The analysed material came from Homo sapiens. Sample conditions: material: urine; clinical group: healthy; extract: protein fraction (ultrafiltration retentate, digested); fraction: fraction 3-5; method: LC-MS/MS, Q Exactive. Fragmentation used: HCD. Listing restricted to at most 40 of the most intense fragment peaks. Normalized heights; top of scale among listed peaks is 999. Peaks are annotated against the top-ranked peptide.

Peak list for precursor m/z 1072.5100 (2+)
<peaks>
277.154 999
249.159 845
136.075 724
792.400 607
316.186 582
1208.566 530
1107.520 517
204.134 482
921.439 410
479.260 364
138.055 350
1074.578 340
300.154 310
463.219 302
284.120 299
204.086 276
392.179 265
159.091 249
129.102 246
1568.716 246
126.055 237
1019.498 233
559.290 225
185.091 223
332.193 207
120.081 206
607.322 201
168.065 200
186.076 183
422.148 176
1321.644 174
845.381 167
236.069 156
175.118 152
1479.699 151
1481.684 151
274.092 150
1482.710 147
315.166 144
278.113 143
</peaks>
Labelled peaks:
204.134: y2 +GK
332.193: y3 +Q
479.260: y4 +F
607.322: y5 +Q
792.400: y7 +GQ
921.439: y8 +E
1107.520: y9 +W
1208.566: y10 +T
1321.644: y11 +L
1481.684: y12 +C[Carbamidomethyl]
1568.716: y13 +S
277.154: b2 +IY
129.102: y1-H2O
315.166: y3-NH3
249.159: a2
300.154: internal IDA
392.179: internal YID
463.219: internal YIDA
120.081: imm(F)
136.075: imm(Y)
159.091: imm(W)
Best candidate: IYIDASC[Carbamidomethyl]LTWEGQQFQGK
Assignment confidence: 99%
Also possible: -
Modifications: carbamidomethylation on C7 | Chemical formula: C96H142N24O30S | Error: +0.5 ppm | Share of listed intensity explained: 65% | Protein match: Nuclear transport factor 2 (NUTF2, P61970) | Position in protein: 32-49 | Species: Homo sapiens